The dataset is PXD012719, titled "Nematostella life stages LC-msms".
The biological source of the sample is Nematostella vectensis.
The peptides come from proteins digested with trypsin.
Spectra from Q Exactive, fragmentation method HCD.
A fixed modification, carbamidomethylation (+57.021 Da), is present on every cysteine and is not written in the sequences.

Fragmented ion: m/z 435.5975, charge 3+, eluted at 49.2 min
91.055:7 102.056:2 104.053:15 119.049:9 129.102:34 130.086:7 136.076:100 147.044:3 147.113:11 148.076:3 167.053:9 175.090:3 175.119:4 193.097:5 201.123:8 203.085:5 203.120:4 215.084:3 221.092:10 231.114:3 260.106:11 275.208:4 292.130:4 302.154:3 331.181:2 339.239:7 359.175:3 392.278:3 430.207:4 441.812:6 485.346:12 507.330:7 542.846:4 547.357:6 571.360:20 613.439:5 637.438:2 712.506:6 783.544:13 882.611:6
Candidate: YGAMVAVKPIKK (near certain, 99%)
Modifications: none
Share of listed intensity explained: 83%
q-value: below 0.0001
Organism: Nematostella vectensis
Neutral mass: 1303.771 Da
Residues the ladder does not order: P9-I10
Identified fragments: Imm-M (104.053); y1-H2O (129.102); y1-NH3 (130.086); Imm-Y (136.076); y1 (147.113); int(AM-CO) (175.090); a2 (193.097); int(AM) (203.085); int(MV-CO) (203.120); b2 (221.092); int(MV) (231.114); int(GAM) (260.106); y2 (275.208); b3 (292.130); int(AMV) (302.154); int(KPI) (339.239); int(GAMV) (359.175); y7++ (392.278); y8++ (441.812); y4 (485.346); y9++ (507.330); y10++ (542.846); y11++ (571.360); y5 (613.439); y6 (712.506); y7 (783.544); y8 (882.611)